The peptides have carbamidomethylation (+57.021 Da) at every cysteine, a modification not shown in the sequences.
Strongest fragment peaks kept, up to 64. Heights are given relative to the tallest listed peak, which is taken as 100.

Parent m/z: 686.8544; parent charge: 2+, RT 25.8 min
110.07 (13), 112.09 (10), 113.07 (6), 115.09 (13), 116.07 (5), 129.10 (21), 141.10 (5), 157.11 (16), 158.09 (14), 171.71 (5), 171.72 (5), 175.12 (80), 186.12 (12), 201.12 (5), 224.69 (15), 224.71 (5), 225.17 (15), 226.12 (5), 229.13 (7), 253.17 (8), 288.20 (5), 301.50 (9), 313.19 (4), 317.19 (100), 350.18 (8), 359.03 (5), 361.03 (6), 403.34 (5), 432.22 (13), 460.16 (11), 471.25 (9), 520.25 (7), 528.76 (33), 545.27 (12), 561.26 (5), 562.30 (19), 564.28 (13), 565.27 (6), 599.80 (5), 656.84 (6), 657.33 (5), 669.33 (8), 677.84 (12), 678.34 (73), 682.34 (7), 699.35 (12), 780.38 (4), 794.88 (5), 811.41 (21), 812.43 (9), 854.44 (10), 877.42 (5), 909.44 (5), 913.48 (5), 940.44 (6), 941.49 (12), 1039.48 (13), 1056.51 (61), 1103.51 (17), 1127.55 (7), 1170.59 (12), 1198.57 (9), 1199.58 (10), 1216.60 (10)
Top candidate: RLYEHLEDAAR
How sure: 99%
Modified residues: none
Formula: C59H93N19O19
Monoisotopic mass: 1371.6895 Da
Explained intensity: 76%
Backbone bonds with an ion: 10 of 10
Order taken from the database: none
Explained peaks:
mz,ion
175.12,y1
317.19,y3
432.22,y4
561.26,y5
811.41,y7
940.44,y8
1103.51,y9
1216.60,y10
562.30,b4
699.35,b5
350.18,b5^2+
812.43,b6
941.49,b7
471.25,b7^2+
1056.51,b8
528.76,b8^2+
1127.55,b9
564.28,b9^2+
1198.57,b10
599.80,b10^2+
157.11,y1-18
158.09,y1-17
229.13,y2-17
657.33,y6-17
1199.58,y10-17
253.17,b2-17
545.27,b4-17
682.34,b5-17
1039.48,b8-17
520.25,b8-17^2+
1170.59,a10
677.84,parent-18^2+
678.34,parent-17^2+
110.07,Imm-H
112.09,Imm-R-17

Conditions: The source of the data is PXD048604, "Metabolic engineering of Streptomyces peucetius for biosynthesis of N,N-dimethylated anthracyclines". The sample under study is from Streptomyces peucetius subsp. caesius. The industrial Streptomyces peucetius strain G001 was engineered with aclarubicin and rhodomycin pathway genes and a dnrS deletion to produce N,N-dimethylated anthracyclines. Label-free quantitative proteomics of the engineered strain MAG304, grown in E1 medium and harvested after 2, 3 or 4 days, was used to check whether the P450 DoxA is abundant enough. Biomass lysed in SDS buffer, chloroform-methanol precipitation, RapiGest, DTT/iodoacetamide, trypsin digestion, StageTip C18 desalting; nanoLC (HSS T3 C18) on Q Exactive HF, positive DDA, MaxQuant LFQ. The protease here was trypsin. Fragmentation: HCD; instrument: Q Exactive HF.